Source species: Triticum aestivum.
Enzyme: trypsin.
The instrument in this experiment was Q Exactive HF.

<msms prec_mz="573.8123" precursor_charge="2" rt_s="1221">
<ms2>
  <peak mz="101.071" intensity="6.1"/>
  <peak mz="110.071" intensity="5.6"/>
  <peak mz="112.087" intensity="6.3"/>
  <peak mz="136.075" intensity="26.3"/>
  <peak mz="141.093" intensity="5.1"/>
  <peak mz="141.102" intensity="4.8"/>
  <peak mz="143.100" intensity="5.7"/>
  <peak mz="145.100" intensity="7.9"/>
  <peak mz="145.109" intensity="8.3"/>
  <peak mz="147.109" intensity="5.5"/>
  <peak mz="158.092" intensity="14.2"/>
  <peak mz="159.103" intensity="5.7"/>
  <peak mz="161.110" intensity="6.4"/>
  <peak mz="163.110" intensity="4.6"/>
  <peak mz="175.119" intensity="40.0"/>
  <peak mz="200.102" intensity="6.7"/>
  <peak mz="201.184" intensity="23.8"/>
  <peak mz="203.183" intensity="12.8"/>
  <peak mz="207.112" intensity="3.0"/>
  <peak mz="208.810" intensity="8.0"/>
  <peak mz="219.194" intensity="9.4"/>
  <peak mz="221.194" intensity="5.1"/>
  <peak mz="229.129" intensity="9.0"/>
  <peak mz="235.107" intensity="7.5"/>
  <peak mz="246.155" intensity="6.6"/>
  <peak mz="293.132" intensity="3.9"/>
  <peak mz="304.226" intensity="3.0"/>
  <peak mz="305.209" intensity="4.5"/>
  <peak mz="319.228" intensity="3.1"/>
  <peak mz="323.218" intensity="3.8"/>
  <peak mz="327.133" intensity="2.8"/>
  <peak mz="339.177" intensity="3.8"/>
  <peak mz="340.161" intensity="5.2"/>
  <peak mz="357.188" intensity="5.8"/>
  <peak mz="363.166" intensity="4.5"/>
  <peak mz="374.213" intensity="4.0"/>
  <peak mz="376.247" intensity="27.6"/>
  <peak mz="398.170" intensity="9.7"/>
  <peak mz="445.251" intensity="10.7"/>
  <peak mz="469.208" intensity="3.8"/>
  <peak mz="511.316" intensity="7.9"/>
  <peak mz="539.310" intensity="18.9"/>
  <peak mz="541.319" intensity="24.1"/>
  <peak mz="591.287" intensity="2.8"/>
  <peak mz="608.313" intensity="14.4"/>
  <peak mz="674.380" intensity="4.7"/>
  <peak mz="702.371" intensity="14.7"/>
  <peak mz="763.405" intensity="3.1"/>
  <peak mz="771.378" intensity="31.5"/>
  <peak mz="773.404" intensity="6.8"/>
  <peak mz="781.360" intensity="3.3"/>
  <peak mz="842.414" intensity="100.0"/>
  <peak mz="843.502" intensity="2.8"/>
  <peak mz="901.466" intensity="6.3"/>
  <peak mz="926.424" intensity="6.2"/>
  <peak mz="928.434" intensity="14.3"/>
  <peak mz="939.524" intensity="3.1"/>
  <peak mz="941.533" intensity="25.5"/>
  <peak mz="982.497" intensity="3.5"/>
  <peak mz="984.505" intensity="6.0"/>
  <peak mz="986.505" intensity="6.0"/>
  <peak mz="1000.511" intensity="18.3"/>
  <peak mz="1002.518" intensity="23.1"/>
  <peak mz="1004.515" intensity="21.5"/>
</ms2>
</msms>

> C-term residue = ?
Arginine, i.e. R.

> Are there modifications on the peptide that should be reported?
Yes. Modification list: an iTRAQ 8-plex tag on the N-terminus.

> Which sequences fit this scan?
(itraq8)-AYYAQAR, very strong

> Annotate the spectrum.
101.071 (Q immonium); 112.087 (R-NH3 immonium); 136.075 (Y immonium); 158.092 (y1-NH3); 175.119 (y1); 229.129 (y2-NH3); 246.155 (y2); 305.209 (cleaved tag); 357.188 (y3-NH3); 363.166 (internal YAQ); 374.213 (y3); 376.247 (b1); 398.170 (internal YYA); 445.251 (y4); 511.316 (a2); 539.310 (b2); 591.287 (y5-NH3); 608.313 (y5); 674.380 (a3); 702.371 (b3); 771.378 (y6); 773.404 (b4); 901.466 (b5)

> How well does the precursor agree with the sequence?
With a calculated m/z of 573.8141, the error comes to -3.1 ppm.

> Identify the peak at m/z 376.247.
The peak at m/z 376.247 is the ion b1, which here means the first residue (A), charge 1+.